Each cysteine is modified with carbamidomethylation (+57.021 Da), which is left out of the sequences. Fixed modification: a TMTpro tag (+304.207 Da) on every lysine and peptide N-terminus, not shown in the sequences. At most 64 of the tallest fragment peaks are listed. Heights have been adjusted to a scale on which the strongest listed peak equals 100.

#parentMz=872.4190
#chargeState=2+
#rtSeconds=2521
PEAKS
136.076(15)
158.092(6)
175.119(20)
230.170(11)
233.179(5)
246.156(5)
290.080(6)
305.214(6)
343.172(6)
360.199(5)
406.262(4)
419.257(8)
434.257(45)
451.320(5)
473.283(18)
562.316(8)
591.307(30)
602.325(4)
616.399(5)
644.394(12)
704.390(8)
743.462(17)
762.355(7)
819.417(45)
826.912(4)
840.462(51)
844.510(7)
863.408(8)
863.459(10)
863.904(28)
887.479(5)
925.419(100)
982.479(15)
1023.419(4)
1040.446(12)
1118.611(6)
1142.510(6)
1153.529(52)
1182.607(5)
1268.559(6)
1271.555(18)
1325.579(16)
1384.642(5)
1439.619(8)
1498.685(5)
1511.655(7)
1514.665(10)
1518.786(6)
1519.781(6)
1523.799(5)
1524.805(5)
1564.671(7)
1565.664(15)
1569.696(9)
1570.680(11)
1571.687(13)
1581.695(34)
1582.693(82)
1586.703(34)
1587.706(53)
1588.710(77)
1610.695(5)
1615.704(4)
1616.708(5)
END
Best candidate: NGDIDYCELNAR
Posterior probability: 0.99
PTMs: only the fixed ones | Formula: C66[13C]7H115N19[15N]2O26S | Share of listed intensity explained: 44% | Bond coverage: 11 of 11 | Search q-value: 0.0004 | Protein: Neurexin-1 (Nrxn1, Q9CS84) | Residues: 892-903 | Protein's organism: Mus musculus | Precursor neutral mass: 1742.823 Da
Interpreted peaks: 136.076 -> Y immonium | 158.092 -> y(1)-NH3 | 175.119 -> y(1) | 246.156 -> y(2) | 290.080 -> internal CE | 305.214 -> cleaved tag | 343.172 -> y(3)-NH3 | 360.199 -> y(3) | 419.257 -> b(1) | 473.283 -> y(4) | 591.307 -> b(3) | 602.325 -> y(5) | 704.390 -> b(4) | 762.355 -> y(6) | 819.417 -> b(5) | 863.408 -> precursor-H2O²⁺ | 863.904 -> precursor-NH3²⁺ | 925.419 -> y(7) | 982.479 -> b(6) | 1023.419 -> y(8)-NH3 | 1040.446 -> y(8) | 1142.510 -> b(7) | 1153.529 -> y(9) | 1268.559 -> y(10) | 1271.555 -> b(8) | 1325.579 -> y(11) | 1384.642 -> b(9) | 1498.685 -> b(10)

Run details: Source species: Mus musculus. Sample conditions: extract: streptavidin-enriched biotinylated proteins; fraction: fraction 1. Proteins were cut into peptides with trypsin. Ions fragmented via HCD.